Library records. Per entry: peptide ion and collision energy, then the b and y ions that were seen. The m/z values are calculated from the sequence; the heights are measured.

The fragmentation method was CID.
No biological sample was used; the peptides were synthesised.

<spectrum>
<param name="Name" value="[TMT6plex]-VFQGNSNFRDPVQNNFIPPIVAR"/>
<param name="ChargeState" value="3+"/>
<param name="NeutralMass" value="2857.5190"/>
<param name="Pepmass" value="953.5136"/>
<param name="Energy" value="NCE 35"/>
<mzs>326.711 329.239 458.309 476.307 555.361 604.366 634.859 640.341 652.414 661.387 697.854 732.920 746.381 765.498 775.430 795.915 859.944 862.462 868.484 912.567 916.966 942.018 973.987 976.505 999.039 1026.609 1042.555 1047.521 1099.577 1104.063 1123.573 1128.088 1140.652 1152.590 1192.117 1257.658 1265.651 1268.711 1279.674 1307.192 1342.711 1394.701 1464.832 1579.859 1590.823</mzs>
<intensities>1 11 1 8 3 10 13 10 52 15 100 2 2 11 5 10 11 2 6 8 7 12 17 5 3 6 6 43 2 51 5 18 9 1 12 15 60 5 2 5 10 6 42 4 1</intensities>
<label>"y6(2+)" "b1" "y4" "b2" "y5" "b3" "y11(2+)" "b9(2+)" "y6" "b4" "b10(2+)" "y13(2+)" "b11(2+)" "y7" "b5" "b12(2+)" "b13(2+)" "b6" "y15(2+)" "y8" "b14(2+)" "y16(2+)" "b15(2+)" "b7" "y17(2+)" "y9" "y18(2+)" "b16(2+)" "y19(2+)" "b17(2+)" "b8" "y20(2+)" "y10" "b18(2+)" "y21(2+)" "b20(2+)" "y22(2+)" "y11" "b9" "b21(2+)" "b22(2+)" "b10" "y13" "y14" "b12"</label>
</spectrum>

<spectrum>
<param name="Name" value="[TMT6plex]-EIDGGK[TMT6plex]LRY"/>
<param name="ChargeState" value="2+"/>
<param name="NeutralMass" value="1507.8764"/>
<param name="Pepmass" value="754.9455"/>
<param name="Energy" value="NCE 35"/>
<mzs>359.213 451.266 461.787 472.297 519.301 529.816 575.843 586.358 587.324 644.345 664.409 701.367 865.546 922.567 1037.594 1058.625 1150.678 1171.709</mzs>
<intensities>13 2 40 11 6 2 15 7 95 6 32 4 1 100 14 2 7 2</intensities>
<label>"b1" "y3" "y6(2+)" "b2" "y7(2+)" "b6(2+)" "y8(2+)" "b7(2+)" "b3" "b4" "b8(2+)" "b5" "y5" "y6" "y7" "b6" "y8" "b7"</label>
</spectrum>

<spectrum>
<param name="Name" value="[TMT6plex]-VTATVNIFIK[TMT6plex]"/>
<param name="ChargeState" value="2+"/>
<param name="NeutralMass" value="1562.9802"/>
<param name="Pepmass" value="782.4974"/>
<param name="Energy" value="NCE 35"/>
<mzs>329.239 376.276 430.286 432.281 481.815 489.360 501.323 532.339 567.858 602.371 618.382 636.428 701.440 749.512 815.482 863.555 928.567 962.624 1063.671 1075.635 1134.708 1188.719 1235.756</mzs>
<intensities>33 94 24 2 2 55 24 23 4 53 23 100 41 89 76 65 51 40 33 45 26 46 69</intensities>
<label>"b1" "y1" "b2" "y5(2+)" "y6(2+)" "y2" "b3" "y7(2+)" "y8(2+)" "b4" "y9(2+)" "y3" "b5" "y4" "b6" "y5" "b7" "y6" "y7" "b8" "y8" "b9" "y9"</label>
</spectrum>

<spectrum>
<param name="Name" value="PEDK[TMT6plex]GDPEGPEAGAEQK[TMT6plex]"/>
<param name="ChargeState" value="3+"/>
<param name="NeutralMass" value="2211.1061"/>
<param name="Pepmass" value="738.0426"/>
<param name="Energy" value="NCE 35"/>
<mzs>227.103 317.192 376.276 378.708 436.222 504.334 529.788 549.269 558.298 577.780 622.820 633.377 671.346 690.828 699.387 704.414 726.346 754.857 756.409 757.370 761.435 790.375 832.473 854.897 871.436 935.999 961.515 993.513 1058.568 1097.531 1115.589 1154.553 1341.685</mzs>
<intensities>3 2 8 1 13 12 10 10 13 4 3 17 100 15 4 10 26 4 6 2 29 8 12 5 53 5 1 1 6 6 6 4 2</intensities>
<label>"b2" "y3(2+)" "y1" "b5(2+)" "b6(2+)" "y2" "y8(2+)" "b8(2+)" "y9(2+)" "b9(2+)" "y10(2+)" "y3" "y11(2+)" "b11(2+)" "b4" "y4" "b12(2+)" "b13(2+)" "b5" "y13(2+)" "y5" "b14(2+)" "y6" "b15(2+)" "b6" "y14(2+)" "y7" "y15(2+)" "y8" "b8" "y9" "b9" "y11"</label>
</spectrum>

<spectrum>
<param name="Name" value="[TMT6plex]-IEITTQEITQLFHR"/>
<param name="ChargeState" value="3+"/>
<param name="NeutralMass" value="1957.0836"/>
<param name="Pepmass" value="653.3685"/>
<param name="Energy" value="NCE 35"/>
<mzs>230.127 286.669 312.178 343.254 401.222 457.764 459.246 472.297 572.330 585.381 586.315 636.838 686.429 687.362 700.389 743.904 787.476 801.437 808.426 892.493 914.521 915.535 1043.563 1044.578 1157.661 1171.622 1258.709 1646.920</mzs>
<intensities>18 2 12 7 12 11 46 22 40 36 20 39 44 19 34 7 100 88 6 41 27 32 18 56 10 3 1 2</intensities>
<label>"y3(2+)" "y4(2+)" "y2" "b1" "y6(2+)" "y7(2+)" "y3" "b2" "y4" "b3" "y9(2+)" "y10(2+)" "b4" "y11(2+)" "y5" "y12(2+)" "b5" "y6" "y13(2+)" "b13(2+)" "y7" "b6" "y8" "b7" "b8" "y9" "b9" "b12"</label>
</spectrum>

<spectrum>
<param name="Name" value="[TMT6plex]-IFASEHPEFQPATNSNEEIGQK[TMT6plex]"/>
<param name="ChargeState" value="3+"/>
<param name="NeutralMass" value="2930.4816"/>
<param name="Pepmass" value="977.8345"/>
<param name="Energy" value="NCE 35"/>
<mzs>343.254 376.276 457.750 490.323 504.334 506.277 561.360 567.304 570.798 644.332 648.392 674.440 708.361 710.367 756.888 758.894 777.434 792.406 803.482 822.923 842.930 896.457 899.952 914.493 932.525 943.468 960.979 1000.489 1009.505 1011.546 1046.568 1065.010 1078.035 1129.532 1133.600 1140.589 1142.556 1186.072 1214.585 1221.590 1247.643 1278.614 1287.657 1295.125 1348.691 1415.716 1419.728 1516.781 1583.806 1644.839 1684.853 1791.907 1798.896</mzs>
<intensities>4 14 7 4 6 3 41 1 33 24 8 20 95 3 6 36 35 17 16 5 11 8 10 100 15 11 26 16 26 2 12 8 2 25 17 8 3 25 7 2 18 11 10 4 15 29 4 48 2 3 1 3 5</intensities>
<label>"b1" "y1" "b6(2+)" "b2" "y2" "b7(2+)" "b3" "y8(2+)" "b8(2+)" "b9(2+)" "b4" "y4" "b10(2+)" "y11(2+)" "b11(2+)" "y12(2+)" "b5" "b12(2+)" "y5" "y13(2+)" "b13(2+)" "y14(2+)" "b14(2+)" "b6" "y6" "b15(2+)" "y15(2+)" "b16(2+)" "y16(2+)" "b7" "y7" "b17(2+)" "y17(2+)" "b18(2+)" "y8" "b8" "y18(2+)" "y19(2+)" "b20(2+)" "y20(2+)" "y9" "b21(2+)" "b9" "y21(2+)" "y10" "b10" "y11" "y12" "b12" "y13" "b13" "y14" "b14"</label>
</spectrum>

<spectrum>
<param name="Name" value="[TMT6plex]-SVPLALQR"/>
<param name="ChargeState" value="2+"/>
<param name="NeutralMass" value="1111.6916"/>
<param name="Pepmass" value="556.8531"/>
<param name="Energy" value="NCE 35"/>
<mzs>175.119 303.178 317.202 349.221 398.756 416.271 487.299 600.383 626.407 697.436 796.504 810.529 938.587</mzs>
<intensities>8 2 22 4 6 36 2 2 17 100 14 24 17</intensities>
<label>"y1" "y2" "b1" "y6(2+)" "y7(2+)" "b2" "y4" "y5" "b4" "y6" "y7" "b6" "b7"</label>
</spectrum>